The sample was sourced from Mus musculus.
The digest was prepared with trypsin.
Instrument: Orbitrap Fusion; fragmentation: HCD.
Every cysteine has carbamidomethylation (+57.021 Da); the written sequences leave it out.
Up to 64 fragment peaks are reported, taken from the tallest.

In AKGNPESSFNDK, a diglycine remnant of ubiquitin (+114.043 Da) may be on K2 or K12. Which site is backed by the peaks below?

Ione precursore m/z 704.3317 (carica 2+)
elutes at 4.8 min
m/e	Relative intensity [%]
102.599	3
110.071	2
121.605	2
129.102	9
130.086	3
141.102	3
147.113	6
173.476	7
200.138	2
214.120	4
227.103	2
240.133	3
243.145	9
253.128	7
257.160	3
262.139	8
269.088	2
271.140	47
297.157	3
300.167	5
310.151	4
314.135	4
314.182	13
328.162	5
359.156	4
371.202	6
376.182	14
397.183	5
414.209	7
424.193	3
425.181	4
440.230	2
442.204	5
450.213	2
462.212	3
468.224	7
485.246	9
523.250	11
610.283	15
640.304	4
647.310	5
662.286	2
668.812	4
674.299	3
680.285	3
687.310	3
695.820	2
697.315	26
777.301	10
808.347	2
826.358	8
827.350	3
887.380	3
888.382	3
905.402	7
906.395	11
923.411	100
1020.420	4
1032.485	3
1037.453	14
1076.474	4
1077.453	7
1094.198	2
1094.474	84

The ions y6+ at 697.315, y8+ at 923.411 and y10+ at 1094.474 fit K2 and not K12. Site: K2. Peptide: AK(gg)GNPESSFNDK.

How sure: very high
Marked peaks: 129.10 y1-H2O+ | 130.09 y1-NH3+ | 147.11 y1+ | 227.10 int(PE) | 262.14 y2+ | 297.16 b2-NH3+ | 300.17 int(K(gg)G) | 314.14 int(PES) | 314.18 b2+ | 359.16 y3-NH3+ | 371.20 b3+ | 376.18 y3+ | 414.21 int(K(gg)GN) | 462.21 y8++ | 468.22 b4-NH3+ | 485.25 b4+ | 523.25 y4+ | 610.28 y5+ | 668.81 y11++ | 680.29 y6-NH3+ | 695.82 precursor-NH3++ | 697.32 y6+ | 808.35 y7-H2O+ | 826.36 y7+ | 905.40 y8-H2O+ | 923.41 y8+ | 1020.42 y9-NH3+ | 1037.45 y9+ | 1076.47 y10-H2O+ | 1077.45 y10-NH3+ | 1094.47 y10+